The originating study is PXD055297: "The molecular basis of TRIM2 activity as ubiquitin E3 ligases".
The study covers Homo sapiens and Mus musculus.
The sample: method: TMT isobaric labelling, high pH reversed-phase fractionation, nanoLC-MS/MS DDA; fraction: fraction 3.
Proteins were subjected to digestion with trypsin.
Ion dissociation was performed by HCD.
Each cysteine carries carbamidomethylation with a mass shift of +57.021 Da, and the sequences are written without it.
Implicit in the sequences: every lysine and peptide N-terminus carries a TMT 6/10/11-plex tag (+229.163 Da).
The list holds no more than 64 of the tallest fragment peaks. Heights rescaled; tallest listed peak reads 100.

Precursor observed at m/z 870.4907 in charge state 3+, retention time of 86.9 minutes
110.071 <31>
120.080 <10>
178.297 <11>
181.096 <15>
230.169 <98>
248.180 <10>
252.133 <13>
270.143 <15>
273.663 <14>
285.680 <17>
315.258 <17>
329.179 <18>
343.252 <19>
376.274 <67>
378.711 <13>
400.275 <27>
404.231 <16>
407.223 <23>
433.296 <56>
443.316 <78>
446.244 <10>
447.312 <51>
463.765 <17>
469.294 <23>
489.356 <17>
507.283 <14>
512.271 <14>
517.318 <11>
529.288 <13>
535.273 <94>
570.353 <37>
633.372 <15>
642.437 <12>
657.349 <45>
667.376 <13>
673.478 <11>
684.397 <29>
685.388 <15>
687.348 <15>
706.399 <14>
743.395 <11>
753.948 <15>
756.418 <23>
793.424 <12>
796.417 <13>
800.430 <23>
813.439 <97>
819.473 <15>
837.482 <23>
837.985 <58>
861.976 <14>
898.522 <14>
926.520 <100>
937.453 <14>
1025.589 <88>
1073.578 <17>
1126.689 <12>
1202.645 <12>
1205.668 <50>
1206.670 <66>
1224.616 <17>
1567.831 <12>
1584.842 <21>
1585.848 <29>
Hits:
1. GQNQVGIVPTALEFLENHGK - 99%
Mods: only the fixed ones
Monoisotopic mass: 2608.4379 Da
Matched intensity: 56%
Source protein: Neuralized-like protein 4 (Neurl4, Q5NCX5)
Organism: Mus musculus
Precursor neutral mass: 2608.450 Da
Annotation: y1+ = 376.274 | y2+ = 433.296 | y3+ = 570.353 | y3++ = 285.680 | y4+ = 684.397 | y5++ = 407.223 | y6++ = 463.765 | y12+ = 1584.842 | b3+ = 529.288 | b4+ = 657.349 | b5+ = 756.418 | b6+ = 813.439 | b7+ = 926.520 | b8+ = 1025.589 | y4-NH3+ = 667.376 | y12-NH3+ = 1567.831 | b6-NH3+ = 796.417 | b10-H2O+ = 1205.668 | b10-NH3+ = 1206.670 | a7+ = 898.522 | int(PTA-H2O) = 252.133 | int(PTA) = 270.143 | int(PTALE) = 512.271 | immonium H = 110.071 | immonium F = 120.080 | cleaved tag = 230.169 | y12+ isotope = 1585.848